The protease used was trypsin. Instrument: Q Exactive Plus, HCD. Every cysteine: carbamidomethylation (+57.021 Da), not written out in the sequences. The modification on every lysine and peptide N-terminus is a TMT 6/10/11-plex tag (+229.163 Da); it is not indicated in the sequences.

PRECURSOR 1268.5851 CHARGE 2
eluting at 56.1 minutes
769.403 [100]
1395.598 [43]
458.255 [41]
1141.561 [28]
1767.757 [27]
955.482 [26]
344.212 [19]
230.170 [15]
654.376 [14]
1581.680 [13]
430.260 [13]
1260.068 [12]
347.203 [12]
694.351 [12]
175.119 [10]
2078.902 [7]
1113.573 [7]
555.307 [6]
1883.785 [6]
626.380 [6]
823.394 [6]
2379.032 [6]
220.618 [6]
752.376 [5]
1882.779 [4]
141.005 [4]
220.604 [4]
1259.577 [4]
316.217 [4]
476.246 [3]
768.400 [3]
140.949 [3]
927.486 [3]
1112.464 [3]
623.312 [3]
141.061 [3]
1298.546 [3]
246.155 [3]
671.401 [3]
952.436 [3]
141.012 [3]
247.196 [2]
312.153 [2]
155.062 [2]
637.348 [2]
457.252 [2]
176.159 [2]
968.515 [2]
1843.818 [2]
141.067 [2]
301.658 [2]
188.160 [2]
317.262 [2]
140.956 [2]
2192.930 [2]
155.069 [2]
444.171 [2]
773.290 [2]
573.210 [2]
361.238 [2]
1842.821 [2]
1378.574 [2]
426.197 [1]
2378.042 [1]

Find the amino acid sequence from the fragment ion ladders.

Precursor m/z 1268.5851 at 2+ works out to 2535.156 Da neutral mass.

y series read C-terminus first; origin at water plus a proton (19.018):
y1 175.119: +156.101 = R
y2 246.155: +71.036 = A
y3 347.203: +101.048 = T
y4 476.246: +129.043 = E
y5 623.312: +147.066 = F
y6 694.351: +71.039 = A
y7 823.394: +129.043 = E
y8 952.436: +129.042 = E
y9 1112.464: +160.028 = C(+57.02)
y10 1298.546: +186.082 = W
y11 1395.598: +97.052 = P
y12 1581.680: +186.082 = W
y13 1767.757: +186.077 = W
y14 1882.779: +115.022 = D
y16 2078.902: +196.123 = a gap that could be P + V
y17 2192.930: +114.028 = N
Between the last y ion and the whole peptide (MH+): 343.23 = N with the terminal +229.16

b series, read from the N-terminus, starting from a proton (1.007):
b1 344.212: +343.205 = N with the terminal +229.16
b2 458.255: +114.043 = N
b3 555.307: +97.052 = P
b4 654.376: +99.069 = V
b5 769.403: +115.027 = D
b6 955.482: +186.079 = W
b7 1141.561: +186.079 = W
b 1842.821: +701.260 = an unassigned stretch

Assigned peptide NNPVDWWPWCEEAFETAR, theoretical mass 2535.148 Da.

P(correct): 0.99
Ion assignments: y1+ = 175.119; cleaved tag = 230.170; y2+ = 246.155; int. PVD = 312.153; a1+ = 316.217; b1+ = 344.212; y3+ = 347.203; int. NPVD = 426.197; a2+ = 430.260; int. PWC = 444.171; b2+ = 458.255; y4+ = 476.246; b3+ = 555.307; int. PWCE = 573.210; y5+ = 623.312; a4+ = 626.380; b4-NH3+ = 637.348; b4+ = 654.376; y6+ = 694.351; b5-NH3+ = 752.376; b5+ = 769.403; int. PWCEEA = 773.290; y7+ = 823.394; a6+ = 927.486; y8+ = 952.436; b6+ = 955.482; y9+ = 1112.464; a7+ = 1113.573; b7+ = 1141.561; precursor-H2O++ = 1259.577; precursor-NH3++ = 1260.068; y10+ = 1298.546; y11-NH3+ = 1378.574; y11+ = 1395.598; y12+ = 1581.680; y13+ = 1767.757; b12+ = 1842.821; b12+ iso1 = 1843.818; y14+ = 1882.779; y14+ iso1 = 1883.785; y16+ = 2078.902; y17+ = 2192.930